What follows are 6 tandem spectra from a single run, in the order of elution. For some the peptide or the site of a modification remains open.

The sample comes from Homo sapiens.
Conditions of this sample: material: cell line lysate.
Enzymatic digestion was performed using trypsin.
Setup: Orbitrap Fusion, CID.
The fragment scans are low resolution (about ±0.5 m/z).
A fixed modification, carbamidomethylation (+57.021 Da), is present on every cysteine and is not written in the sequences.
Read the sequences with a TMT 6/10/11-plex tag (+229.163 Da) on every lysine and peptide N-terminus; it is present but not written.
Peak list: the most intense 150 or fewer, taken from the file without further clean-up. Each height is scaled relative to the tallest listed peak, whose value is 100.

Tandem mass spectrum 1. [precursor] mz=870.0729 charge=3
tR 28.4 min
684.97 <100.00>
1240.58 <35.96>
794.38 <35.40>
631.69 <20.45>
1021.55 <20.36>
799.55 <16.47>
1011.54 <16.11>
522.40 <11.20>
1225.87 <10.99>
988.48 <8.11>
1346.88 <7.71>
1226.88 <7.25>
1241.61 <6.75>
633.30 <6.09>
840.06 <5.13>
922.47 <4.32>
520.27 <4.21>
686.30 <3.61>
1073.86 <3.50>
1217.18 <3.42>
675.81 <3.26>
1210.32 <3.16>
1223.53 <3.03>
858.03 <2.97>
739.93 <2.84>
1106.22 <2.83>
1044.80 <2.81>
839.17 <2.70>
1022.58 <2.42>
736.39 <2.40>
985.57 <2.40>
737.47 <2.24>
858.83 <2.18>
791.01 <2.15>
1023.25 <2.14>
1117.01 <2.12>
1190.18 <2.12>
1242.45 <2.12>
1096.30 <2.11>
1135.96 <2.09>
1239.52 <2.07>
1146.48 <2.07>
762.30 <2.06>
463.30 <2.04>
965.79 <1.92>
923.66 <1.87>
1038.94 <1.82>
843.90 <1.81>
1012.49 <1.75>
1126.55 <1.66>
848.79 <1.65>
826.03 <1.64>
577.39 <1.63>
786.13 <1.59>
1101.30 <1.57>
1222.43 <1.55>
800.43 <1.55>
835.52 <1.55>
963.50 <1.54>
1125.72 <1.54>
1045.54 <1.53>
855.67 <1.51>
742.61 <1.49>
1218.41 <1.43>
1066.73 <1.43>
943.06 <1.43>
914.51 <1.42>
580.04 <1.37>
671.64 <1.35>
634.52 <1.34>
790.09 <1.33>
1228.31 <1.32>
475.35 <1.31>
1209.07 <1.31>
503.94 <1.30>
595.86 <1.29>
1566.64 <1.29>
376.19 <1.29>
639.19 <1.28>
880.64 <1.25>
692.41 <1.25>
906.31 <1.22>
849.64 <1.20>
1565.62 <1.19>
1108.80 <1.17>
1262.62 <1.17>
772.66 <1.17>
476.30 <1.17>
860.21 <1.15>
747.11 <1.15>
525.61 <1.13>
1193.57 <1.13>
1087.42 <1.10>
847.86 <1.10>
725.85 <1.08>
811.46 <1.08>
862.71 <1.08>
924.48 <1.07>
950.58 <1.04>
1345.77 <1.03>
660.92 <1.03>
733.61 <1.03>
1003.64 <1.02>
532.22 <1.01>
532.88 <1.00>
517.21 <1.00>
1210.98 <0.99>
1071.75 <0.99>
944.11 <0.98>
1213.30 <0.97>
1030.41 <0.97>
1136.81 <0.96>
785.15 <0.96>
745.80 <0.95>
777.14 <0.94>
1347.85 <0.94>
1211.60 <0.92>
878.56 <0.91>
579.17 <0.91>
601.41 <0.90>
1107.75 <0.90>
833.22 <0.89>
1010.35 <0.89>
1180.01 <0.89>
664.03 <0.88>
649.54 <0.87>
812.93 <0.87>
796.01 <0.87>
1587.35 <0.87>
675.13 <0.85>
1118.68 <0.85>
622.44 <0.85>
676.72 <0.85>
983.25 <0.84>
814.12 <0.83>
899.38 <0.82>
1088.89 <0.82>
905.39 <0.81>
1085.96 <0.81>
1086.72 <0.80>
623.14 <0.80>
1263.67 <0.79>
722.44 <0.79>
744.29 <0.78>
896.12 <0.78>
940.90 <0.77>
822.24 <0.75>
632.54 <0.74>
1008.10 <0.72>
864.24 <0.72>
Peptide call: STNCFGDNDPIDVCEIGSK with a sodium ion in place of a proton (+21.982 Da); the site is not settled
Certainty: 90%
Could also be: -
From protein: Inorganic pyrophosphatase 2, mitochondrial (PPA2, Q9H2U2)
Position in protein: 158-176
Measured neutral mass: 2607.197 Da
Fragment annotation: y2 = 463.30 | y3 = 520.27 | y4 = 633.30 | y10-18^2+ = 675.81 | y10^2+ = 684.97 | y5 = 762.30 | b12^2+ = 794.38 | y12^2+ = 799.55 | y6 = 922.47 | y6 iso1 = 923.66 | b15^2+ = 988.48 | b7 = 1011.54 | b7 iso1 = 1012.49 | y7 = 1021.55 | y7 iso1 = 1022.58 | y17^2+ = 1096.30 | b18^2+ = 1117.01 | y18^2+ = 1146.48 | b9-17 = 1223.53 | b9 = 1240.58 | b9 iso1 = 1241.61

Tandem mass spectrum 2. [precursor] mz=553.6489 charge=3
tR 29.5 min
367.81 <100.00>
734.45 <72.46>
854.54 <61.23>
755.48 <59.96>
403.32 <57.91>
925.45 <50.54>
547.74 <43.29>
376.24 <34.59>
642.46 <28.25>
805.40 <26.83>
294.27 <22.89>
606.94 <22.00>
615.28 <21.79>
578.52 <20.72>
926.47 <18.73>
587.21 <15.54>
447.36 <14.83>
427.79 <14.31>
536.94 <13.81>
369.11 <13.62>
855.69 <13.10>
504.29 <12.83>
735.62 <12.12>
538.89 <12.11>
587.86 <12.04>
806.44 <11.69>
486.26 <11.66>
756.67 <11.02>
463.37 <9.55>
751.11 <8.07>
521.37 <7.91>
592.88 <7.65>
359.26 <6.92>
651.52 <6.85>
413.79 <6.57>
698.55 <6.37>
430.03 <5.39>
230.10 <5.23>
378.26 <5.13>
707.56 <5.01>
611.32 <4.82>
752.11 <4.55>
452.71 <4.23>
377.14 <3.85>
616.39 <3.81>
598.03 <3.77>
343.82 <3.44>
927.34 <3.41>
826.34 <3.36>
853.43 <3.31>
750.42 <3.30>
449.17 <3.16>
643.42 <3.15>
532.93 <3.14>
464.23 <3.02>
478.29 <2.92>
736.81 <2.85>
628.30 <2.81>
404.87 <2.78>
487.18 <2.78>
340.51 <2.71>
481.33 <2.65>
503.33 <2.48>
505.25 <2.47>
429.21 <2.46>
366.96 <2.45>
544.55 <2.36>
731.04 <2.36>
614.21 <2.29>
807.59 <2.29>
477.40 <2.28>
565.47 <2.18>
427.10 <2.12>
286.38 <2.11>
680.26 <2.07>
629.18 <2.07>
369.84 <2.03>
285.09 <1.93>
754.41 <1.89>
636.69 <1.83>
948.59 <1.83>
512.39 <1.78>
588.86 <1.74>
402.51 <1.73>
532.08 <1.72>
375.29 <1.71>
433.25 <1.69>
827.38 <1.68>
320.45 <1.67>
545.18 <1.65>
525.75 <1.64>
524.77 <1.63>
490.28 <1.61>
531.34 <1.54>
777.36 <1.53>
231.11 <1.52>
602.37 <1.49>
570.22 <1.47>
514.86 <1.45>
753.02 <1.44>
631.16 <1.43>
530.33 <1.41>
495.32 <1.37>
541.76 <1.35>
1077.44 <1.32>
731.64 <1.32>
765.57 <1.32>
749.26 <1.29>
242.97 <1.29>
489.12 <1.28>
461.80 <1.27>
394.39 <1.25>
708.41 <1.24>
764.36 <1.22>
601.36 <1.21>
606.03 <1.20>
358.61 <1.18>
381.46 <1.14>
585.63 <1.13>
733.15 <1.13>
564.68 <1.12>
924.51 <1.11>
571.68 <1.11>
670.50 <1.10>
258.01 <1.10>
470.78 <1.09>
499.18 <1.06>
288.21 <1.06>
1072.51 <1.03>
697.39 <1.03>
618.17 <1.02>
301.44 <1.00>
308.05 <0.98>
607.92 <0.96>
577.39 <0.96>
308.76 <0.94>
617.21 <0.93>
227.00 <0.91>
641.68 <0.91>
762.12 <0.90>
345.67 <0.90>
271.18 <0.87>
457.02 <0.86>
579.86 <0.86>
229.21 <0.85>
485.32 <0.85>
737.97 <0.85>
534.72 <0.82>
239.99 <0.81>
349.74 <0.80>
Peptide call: YAFSGVAFT(-18.01)GAK
Certainty: 90%
Could also be: -
Mass error: +0.9 ppm
From protein: Thymidylate kinase (DTYMK, P23919)
Position in protein: 98-109
Measured neutral mass: 1657.925 Da
Fragment annotation: y4^2+ = 294.27 | y5^2+ = 367.81 | y1 = 376.24 | y1 iso1 = 377.14 | y6^2+ = 403.32 | b6^2+ = 427.79 | y2 = 447.36 | b7^2+ = 463.37 | y8^2+ = 481.33 | y3-18 = 486.26 | y3-18 iso1 = 487.18 | y3 = 504.29 | y3 iso1 = 505.25 | b8^2+ = 536.94 | p-18^3+ = 547.74 | b9^2+ = 578.52 | y4 = 587.21 | b10^2+ = 606.94 | b3 = 611.32 | b11^2+ = 642.46 | b4 = 698.55 | y5 = 734.45 | y5 iso1 = 735.62 | b5 = 755.48 | b5 iso1 = 756.67 | y6 = 805.40 | y6 iso1 = 806.44 | b6 = 854.54 | b6 iso1 = 855.69 | b7 = 925.45 | b7 iso1 = 926.47

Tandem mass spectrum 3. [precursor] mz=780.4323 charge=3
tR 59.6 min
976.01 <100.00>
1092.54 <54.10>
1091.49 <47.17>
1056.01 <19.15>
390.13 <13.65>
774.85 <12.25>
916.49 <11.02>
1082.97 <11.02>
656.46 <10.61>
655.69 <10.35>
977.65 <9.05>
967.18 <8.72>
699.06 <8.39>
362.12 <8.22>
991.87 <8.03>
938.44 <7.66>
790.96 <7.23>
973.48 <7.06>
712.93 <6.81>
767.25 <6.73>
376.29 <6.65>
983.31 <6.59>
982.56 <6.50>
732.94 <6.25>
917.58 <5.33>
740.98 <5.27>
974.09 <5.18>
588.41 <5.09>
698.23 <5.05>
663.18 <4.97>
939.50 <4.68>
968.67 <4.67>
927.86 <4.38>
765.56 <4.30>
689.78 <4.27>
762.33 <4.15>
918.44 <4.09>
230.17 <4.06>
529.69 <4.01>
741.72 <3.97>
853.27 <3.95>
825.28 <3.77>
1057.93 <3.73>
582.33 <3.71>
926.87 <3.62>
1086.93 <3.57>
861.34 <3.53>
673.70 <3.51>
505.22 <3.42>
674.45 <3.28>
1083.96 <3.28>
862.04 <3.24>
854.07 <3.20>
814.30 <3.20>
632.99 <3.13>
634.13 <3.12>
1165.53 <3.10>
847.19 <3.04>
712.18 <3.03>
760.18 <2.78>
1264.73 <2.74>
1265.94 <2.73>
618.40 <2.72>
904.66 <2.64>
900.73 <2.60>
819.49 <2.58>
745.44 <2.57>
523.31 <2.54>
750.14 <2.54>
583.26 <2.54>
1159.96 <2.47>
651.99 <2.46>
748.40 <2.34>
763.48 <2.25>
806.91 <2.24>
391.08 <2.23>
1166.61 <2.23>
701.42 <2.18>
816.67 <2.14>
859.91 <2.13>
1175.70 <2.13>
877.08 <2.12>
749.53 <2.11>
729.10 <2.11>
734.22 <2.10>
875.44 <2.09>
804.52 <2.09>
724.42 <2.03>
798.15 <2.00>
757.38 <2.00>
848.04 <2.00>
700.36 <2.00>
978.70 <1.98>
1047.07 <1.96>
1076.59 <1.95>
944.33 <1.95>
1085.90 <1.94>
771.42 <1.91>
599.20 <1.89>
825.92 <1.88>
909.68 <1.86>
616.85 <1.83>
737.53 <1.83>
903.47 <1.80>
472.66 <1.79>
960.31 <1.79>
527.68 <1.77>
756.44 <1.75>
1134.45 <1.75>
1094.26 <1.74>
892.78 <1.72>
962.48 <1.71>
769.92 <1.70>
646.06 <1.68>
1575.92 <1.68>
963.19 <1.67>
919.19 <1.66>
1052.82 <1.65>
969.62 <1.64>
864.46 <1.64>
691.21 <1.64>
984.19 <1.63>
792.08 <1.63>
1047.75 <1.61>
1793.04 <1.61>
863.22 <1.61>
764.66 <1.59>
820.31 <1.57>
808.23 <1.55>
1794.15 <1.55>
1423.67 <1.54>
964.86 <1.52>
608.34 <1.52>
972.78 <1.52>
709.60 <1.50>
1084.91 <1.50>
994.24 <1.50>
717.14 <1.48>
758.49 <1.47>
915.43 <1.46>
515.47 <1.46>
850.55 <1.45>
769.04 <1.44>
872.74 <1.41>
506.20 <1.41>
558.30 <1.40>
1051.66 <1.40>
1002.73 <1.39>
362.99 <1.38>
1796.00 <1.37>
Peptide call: unidentified
Measured neutral mass: 2338.275 Da

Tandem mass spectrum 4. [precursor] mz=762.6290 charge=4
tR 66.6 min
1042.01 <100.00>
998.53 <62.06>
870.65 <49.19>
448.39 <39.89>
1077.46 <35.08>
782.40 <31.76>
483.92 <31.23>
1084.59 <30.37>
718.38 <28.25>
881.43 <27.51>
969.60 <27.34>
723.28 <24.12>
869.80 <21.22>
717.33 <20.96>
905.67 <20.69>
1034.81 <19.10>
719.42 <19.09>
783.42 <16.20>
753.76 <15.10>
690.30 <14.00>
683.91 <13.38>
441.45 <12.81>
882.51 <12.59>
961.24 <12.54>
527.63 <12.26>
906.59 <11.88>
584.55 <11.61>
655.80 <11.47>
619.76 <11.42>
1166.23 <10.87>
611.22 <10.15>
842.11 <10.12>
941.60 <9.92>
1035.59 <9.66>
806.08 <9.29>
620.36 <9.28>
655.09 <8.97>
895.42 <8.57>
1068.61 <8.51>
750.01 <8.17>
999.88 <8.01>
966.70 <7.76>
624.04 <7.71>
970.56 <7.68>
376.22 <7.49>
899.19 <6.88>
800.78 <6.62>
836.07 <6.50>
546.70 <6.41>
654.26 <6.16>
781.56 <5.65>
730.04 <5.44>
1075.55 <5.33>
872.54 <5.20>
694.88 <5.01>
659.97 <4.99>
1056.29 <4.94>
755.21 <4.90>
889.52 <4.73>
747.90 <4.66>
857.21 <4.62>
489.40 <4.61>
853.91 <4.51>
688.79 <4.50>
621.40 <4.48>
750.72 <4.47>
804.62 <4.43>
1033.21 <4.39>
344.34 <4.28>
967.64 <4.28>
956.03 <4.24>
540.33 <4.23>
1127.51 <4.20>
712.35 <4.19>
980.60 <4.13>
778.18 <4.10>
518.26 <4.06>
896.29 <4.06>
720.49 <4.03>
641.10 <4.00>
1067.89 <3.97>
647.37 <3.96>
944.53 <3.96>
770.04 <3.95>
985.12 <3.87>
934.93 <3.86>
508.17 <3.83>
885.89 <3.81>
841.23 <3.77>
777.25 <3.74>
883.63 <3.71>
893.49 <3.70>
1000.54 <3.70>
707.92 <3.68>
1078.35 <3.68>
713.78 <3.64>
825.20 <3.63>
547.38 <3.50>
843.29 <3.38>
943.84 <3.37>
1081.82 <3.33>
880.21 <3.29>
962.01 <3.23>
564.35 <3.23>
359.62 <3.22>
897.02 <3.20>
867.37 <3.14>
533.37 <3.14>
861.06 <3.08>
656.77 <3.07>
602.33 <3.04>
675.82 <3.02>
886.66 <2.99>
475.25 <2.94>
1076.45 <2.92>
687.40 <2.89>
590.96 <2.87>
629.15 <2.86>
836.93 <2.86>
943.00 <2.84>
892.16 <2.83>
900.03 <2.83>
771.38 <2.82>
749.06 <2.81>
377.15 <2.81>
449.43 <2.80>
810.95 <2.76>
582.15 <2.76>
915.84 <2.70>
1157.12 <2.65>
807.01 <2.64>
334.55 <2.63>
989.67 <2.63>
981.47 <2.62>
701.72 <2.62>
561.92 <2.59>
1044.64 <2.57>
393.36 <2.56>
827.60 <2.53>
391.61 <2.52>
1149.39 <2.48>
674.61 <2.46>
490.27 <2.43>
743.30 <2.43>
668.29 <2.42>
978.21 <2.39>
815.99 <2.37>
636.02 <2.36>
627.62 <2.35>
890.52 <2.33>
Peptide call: no confident match
Measured neutral mass: 3046.487 Da

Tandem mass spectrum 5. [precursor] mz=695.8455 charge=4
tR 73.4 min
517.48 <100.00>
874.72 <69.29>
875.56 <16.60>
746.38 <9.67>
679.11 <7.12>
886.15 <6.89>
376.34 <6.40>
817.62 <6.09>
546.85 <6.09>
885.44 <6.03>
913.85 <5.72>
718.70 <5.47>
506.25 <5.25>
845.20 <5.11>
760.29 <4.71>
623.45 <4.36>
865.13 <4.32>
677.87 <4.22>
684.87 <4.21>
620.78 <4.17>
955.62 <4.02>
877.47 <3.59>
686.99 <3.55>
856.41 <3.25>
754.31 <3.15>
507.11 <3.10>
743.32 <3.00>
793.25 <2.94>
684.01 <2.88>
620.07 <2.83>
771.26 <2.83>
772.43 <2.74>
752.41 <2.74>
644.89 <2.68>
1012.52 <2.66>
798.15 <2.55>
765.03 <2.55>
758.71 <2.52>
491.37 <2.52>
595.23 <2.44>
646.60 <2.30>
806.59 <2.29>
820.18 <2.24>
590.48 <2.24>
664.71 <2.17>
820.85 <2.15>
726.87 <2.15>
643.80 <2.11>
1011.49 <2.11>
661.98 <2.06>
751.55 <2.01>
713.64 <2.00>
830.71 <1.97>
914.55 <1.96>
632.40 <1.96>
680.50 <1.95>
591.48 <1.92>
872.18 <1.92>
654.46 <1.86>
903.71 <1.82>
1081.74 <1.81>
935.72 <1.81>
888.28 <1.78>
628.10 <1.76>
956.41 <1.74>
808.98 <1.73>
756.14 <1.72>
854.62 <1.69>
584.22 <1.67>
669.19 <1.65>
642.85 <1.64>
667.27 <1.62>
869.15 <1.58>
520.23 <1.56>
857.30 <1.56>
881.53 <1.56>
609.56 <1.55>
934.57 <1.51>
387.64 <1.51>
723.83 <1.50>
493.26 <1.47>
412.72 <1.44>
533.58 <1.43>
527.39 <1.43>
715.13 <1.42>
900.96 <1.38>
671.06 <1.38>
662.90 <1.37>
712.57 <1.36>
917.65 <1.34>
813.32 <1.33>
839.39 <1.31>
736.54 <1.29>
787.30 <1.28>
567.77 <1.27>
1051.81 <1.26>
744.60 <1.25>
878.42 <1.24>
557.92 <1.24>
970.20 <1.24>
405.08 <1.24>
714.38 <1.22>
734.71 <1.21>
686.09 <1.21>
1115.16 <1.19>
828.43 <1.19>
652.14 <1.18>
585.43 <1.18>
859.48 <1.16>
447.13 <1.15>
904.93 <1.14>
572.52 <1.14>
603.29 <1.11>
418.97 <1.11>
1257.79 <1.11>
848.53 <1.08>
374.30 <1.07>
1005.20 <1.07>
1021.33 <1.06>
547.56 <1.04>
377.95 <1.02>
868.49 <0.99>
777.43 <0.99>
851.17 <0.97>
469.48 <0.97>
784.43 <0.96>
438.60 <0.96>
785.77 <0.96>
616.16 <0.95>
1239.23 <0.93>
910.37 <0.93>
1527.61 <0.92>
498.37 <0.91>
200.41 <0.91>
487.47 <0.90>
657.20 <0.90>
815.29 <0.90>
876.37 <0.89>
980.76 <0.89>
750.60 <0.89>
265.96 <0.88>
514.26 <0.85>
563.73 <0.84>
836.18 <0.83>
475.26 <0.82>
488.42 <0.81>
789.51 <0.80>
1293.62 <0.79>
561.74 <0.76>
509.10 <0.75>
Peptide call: LGIDDLVHFDFMDPPAPETLMR plus a sodium ion in place of a proton (+21.982 Da), site not determined
Certainty: 40%
Could also be: -
Measured neutral mass: 2779.353 Da
Fragment annotation: y9^2+ = 506.25 | b8^2+ = 546.85 | b10^2+ = 677.87 | b5 = 743.32 | y6 = 746.38 | b11^2+ = 751.55 | y14^2+ = 845.20 | b6 = 856.41 | b6 iso1 = 857.30 | b13^2+ = 885.44 | b7 = 955.62 | y9 = 1011.49

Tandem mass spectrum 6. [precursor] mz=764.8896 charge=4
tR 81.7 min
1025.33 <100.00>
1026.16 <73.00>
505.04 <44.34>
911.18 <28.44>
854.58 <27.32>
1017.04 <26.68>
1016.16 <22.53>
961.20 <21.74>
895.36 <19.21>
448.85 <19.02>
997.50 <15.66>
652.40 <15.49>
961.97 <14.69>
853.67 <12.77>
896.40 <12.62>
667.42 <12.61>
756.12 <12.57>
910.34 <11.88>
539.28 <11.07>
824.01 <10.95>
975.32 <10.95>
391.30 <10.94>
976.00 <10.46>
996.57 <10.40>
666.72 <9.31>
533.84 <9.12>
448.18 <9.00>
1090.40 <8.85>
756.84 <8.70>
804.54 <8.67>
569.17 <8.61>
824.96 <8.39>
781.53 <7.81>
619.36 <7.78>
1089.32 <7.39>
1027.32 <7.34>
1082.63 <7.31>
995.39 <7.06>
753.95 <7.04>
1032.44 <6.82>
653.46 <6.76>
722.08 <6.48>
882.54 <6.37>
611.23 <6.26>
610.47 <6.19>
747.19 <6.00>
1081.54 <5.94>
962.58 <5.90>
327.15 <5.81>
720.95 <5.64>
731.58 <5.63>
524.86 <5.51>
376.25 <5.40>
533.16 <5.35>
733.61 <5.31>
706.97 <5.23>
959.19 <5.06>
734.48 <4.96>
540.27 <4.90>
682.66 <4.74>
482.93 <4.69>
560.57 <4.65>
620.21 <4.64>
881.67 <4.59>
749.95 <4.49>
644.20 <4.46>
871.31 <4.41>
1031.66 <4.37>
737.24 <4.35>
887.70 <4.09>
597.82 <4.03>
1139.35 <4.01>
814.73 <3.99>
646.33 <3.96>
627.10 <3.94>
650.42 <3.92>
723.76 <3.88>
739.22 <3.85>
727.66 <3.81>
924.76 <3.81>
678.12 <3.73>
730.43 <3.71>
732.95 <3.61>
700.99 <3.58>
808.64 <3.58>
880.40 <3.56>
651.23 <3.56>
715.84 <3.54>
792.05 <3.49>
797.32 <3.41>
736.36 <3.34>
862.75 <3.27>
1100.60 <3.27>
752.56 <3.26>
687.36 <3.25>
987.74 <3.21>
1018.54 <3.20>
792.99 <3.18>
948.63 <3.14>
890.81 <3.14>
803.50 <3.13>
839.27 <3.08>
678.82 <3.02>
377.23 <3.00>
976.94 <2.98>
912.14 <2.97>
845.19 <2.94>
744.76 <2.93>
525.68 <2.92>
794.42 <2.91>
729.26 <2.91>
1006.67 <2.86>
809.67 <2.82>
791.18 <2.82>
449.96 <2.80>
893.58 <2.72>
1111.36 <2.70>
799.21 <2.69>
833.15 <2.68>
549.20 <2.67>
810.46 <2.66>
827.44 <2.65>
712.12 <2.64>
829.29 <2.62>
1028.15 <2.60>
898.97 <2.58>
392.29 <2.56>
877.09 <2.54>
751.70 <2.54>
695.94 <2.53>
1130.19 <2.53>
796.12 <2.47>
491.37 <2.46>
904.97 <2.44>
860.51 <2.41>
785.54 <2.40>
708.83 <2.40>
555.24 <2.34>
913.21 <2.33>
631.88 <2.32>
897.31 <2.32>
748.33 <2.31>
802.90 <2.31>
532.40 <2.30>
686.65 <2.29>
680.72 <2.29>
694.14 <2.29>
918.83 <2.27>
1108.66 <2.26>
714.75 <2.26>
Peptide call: IPVIENLGATLDQFDAIDFSDNEIR with a sodium ion in place of a proton (+21.982 Da) (unlocalised)
Certainty: 90%
Could also be: -
From protein: U2 small nuclear ribonucleoprotein A' (SNRPA1, P09661)
Position in protein: 31-55
Measured neutral mass: 3055.529 Da
Fragment annotation: b5^2+ = 391.30 | b7^2+ = 505.04 | b3 = 539.28 | b3 iso1 = 540.27 | y5 = 646.33 | b4 = 652.40 | b4 iso1 = 653.46 | y14^2+ = 853.67 | y7 = 880.40 | b6 = 895.36 | b6 iso1 = 896.40 | y15^2+ = 910.34 | y16^2+ = 961.20 | b16^2+ = 975.32 | y8 = 995.39 | y17^2+ = 996.57 | y18^2+ = 1025.33 | y9-18 = 1090.40